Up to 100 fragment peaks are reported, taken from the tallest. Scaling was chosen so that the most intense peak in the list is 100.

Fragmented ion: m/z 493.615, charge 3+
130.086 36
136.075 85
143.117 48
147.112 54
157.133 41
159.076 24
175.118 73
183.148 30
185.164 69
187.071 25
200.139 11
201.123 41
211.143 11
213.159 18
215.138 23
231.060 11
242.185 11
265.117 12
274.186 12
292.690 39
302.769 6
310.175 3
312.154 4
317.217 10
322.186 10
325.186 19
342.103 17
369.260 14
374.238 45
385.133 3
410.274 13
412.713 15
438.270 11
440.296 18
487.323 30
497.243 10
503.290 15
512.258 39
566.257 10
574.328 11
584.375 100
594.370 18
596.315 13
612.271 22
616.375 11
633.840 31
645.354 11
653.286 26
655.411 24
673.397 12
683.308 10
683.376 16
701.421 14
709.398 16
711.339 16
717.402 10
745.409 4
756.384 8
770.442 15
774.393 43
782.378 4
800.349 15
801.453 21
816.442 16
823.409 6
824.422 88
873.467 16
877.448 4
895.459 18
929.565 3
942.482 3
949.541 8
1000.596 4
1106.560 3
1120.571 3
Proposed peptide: LVRAPGN[+0.9840]DAPIGGLK
Conf.: firm, 99%
Other candidates: -
Formula: C65H111N19O20 | Theoretical neutral mass: 1477.8253 Da | Cleavages seen: 13 of 14 | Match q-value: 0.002 | Order not fixed by the main ion series: G13-L14
Annotation: y1 147.112; y3 317.217; y4 374.238; y5 487.323; y6 584.375; y6++ 292.690; y7 655.411; y8 770.442; y10 942.482; y13++ 633.840; y14++ 683.376; b2 213.159; b3 369.260; b4 440.296; b6 594.370; b7 709.398; b8 824.422; b8++ 412.713; b9 895.459; y1-NH3 130.086; y2-H2O 242.185; b9-H2O 877.448; a2 185.164; int DA-CO 159.076; int PI-CO 183.148; int DA 187.071; int PI 211.143; int N[+0.9840]D 231.060; int PIGG 325.186; int PGN[+0.9840]D 385.133; int PIGGL 438.270

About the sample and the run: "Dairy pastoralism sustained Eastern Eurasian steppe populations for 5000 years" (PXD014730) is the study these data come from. Conditions of this sample: organism: Homo sapiens (ancient); material: dental calculus; extract: demineralized, SP3 protein extraction. The peptides come from proteins digested with trypsin. Measurements were performed with Q Exactive as the instrument.